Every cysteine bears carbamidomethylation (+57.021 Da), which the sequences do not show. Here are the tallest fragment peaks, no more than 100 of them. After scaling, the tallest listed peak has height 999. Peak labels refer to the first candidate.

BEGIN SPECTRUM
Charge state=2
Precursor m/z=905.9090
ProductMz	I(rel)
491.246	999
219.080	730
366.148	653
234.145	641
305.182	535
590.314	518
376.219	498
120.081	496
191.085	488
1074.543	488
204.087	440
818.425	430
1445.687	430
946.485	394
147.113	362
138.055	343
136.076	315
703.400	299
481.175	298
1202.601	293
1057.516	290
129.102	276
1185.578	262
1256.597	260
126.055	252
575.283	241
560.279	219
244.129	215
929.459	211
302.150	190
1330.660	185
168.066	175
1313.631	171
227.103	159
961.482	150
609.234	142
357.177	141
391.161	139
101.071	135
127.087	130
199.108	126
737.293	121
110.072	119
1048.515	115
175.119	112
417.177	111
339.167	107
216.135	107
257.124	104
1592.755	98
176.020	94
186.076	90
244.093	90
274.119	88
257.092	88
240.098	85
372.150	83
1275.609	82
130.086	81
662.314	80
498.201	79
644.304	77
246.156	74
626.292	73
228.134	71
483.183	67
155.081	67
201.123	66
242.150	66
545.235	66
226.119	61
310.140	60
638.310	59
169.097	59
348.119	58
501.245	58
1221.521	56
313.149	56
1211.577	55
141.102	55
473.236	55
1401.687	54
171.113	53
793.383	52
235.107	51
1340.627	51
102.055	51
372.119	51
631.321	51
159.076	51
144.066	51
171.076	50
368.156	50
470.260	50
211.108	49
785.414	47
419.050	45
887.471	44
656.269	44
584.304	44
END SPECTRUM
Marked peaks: [(147.113, "y(1) +K"), (234.145, "y(2) +S"), (305.182, "y(3) +A"), (376.219, "y(4) +A"), (491.246, "y(5) +D"), (590.314, "y(6) +V"), (703.400, "y(7) +L"), (818.425, "y(8) +D"), (946.485, "y(9) +Q"), (1074.543, "y(10) +Q"), (1202.601, "y(11) +Q"), (1330.660, "y(12) +Q"), (1445.687, "y(13) +D"), (1592.755, "y(14) +F"), (219.080, "b(2) +M[Oxidation]A"), (366.148, "b(3) +F"), (481.175, "b(4) +D"), (609.234, "b(5) +Q"), (737.293, "b(6) +Q"), (1221.521, "b(10)"), (129.102, "y(1)-H2O"), (130.086, "y(1)-NH3"), (216.135, "y(2)-H2O"), (473.236, "y(5)-H2O"), (929.459, "y(9)-NH3"), (1057.516, "y(10)-NH3"), (1185.578, "y(11)-NH3"), (1313.631, "y(12)-NH3"), (155.081, "b(2)-CH4SO"), (302.150, "b(3)-CH4SO"), (417.177, "b(4)-CH4SO"), (545.235, "b(5)-CH4SO"), (1256.597, "b(11)-CH4SO"), (191.085, "a(2)"), (159.076, "int(AS)"), (244.093, "int(DQ)"), (257.124, "int(QQ)"), (357.177, "int(QDL)"), (372.150, "int(DQQ)"), (391.161, "int(FDQ)"), (101.071, "immonium Q"), (120.081, "immonium F")]
Potential peptides:
1. M[Oxidation]AFDQQQQDLVDAASK (prob. 0.90)
Modifications: oxidation on M1
Chemical formula: C75H119N21O29S
Monoisotopic mass: 1809.8203 Da
Intensity explained: 67%
Bonds covered: 14 of 15
Order taken from the database: M1-A2

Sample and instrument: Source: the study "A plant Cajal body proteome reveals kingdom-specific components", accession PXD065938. The sample derives from Nicotiana benthamiana. The protease used was trypsin. The software merged each recognised isotope cluster into one peak at charge 1.